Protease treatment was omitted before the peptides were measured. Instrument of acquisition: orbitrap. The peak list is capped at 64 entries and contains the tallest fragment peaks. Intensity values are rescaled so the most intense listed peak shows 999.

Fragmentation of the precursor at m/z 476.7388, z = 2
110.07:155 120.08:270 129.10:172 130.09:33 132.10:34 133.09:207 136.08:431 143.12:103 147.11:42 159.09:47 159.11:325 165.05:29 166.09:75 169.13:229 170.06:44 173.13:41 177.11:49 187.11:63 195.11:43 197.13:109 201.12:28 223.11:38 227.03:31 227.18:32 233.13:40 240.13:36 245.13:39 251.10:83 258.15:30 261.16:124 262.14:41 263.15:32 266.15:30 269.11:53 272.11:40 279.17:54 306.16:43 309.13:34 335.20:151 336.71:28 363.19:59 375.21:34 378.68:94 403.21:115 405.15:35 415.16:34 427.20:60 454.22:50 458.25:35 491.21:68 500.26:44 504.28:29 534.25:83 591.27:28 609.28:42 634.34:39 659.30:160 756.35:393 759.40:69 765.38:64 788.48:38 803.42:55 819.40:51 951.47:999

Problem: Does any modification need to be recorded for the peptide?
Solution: No, nothing to report.

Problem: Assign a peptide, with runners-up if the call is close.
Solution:
#1 VPPPAHMGF 0.99

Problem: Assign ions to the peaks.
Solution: immonium H at 110.07, immonium F at 120.08, y1+ at 166.09, a2+ at 169.13, b2+ at 197.13, y2+ at 223.11, internal PPA at 266.15, internal PAH at 306.16, y7++ at 378.68, internal PPAH at 403.21, y8++ at 427.20, y4+ at 491.21, internal PPPAH at 500.26, internal PPAHM at 534.25, internal PPAHMG at 591.27, y6+ at 659.30, y7+ at 756.35

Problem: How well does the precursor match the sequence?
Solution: Referenced to the computed m/z of 476.7391, the error is -0.6 ppm.

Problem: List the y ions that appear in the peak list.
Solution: y1, y2, y4, y6, y7 and y8.

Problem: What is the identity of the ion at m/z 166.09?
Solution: The peak at m/z 166.09 is assigned to y1+, which represents the last residue (F), charge 1+.

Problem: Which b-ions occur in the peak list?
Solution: b2.